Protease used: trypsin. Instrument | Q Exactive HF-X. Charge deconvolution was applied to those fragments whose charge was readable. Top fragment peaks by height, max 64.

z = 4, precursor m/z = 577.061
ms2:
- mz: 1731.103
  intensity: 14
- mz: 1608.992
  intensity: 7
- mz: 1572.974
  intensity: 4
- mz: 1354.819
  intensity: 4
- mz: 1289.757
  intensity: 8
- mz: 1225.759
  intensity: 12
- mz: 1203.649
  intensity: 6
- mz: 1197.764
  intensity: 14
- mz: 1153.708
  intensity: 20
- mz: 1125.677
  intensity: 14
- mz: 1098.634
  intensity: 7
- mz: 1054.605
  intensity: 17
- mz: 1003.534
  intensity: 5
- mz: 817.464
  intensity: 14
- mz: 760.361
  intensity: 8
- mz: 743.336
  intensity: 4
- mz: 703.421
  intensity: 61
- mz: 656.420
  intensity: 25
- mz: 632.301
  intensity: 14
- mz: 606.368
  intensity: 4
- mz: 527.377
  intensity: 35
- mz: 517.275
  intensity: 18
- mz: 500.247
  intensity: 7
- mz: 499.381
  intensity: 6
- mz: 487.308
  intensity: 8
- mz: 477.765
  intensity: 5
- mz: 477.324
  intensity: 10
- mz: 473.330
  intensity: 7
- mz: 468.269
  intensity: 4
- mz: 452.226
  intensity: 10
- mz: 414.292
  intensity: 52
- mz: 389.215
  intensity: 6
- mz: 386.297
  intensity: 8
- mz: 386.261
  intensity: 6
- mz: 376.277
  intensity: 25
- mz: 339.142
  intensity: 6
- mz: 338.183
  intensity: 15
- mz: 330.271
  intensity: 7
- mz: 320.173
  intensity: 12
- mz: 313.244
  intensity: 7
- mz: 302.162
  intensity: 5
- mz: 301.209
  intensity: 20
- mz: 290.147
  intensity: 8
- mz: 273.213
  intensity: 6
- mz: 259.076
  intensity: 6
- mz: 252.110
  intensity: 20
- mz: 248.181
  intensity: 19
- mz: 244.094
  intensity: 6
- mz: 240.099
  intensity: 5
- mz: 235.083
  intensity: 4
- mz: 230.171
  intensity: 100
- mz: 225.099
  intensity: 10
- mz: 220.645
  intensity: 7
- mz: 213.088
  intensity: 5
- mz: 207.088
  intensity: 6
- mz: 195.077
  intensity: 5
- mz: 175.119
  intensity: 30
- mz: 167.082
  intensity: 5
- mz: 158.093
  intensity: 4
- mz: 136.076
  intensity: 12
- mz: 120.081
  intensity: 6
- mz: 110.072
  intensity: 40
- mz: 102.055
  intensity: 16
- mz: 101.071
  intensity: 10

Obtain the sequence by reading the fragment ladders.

Precursor record: m/z 577.061 | charge 4+ | neutral mass 2304.215 Da.

The y series goes from the C-terminus, and its starting value is water plus a proton (19.018):
y1 175.119: +156.101 = R
y2 290.147: +115.028 = D
y3 389.215: +99.068 = V
y4 517.275: +128.060 = Q
y5 632.301: +115.026 = D
y6 760.361: +128.060 = Q
Interval from the last y ion to the full peptide (MH+): 1544.86 = a stretch that the mass alone does not identify

Reading from the N-terminal end, the b series starts at a proton (1.007):
b1 301.209: +300.202 = A with the terminal +229.16
b2 414.292: +113.083 = L/I
b3 527.377: +113.085 = L/I
b4 656.420: +129.043 = E
b? 1289.757: +633.337 = a stretch that the mass alone does not identify

Given the precursor mass, the b ion at 1289.757 and the y ion at 760.361 break bonds that are 256.11 apart: possibly Q + Q

Partial sequence: [TMT6plex]-ALLE<gap 633.337><gap 256.11>QDQVDR. Any L could be I.

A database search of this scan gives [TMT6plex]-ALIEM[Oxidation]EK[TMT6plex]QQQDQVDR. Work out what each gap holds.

- M[Oxidation]EK[TMT6plex]: calculated 633.336, observed 633.337
- QQ: calculated 256.117, observed 256.11
Whole peptide: calculated 2304.215 Da, measured 2304.215.

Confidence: very high, 99%
Marked peaks: 101.071 -> imm(Q), 102.055 -> imm(E), 158.093 -> y1-NH3, 175.119 -> y1, 230.171 -> tag ion, 273.213 -> a1, 290.147 -> y2, 301.209 -> b1, 386.297 -> a2, 389.215 -> y3, 414.292 -> b2, 499.381 -> a3, 500.247 -> y4-NH3, 517.275 -> y4, 527.377 -> b3, 632.301 -> y5, 656.420 -> b4, 743.336 -> y6-NH3, 760.361 -> y6, 1225.759 -> b7-CH4SO, 1289.757 -> b7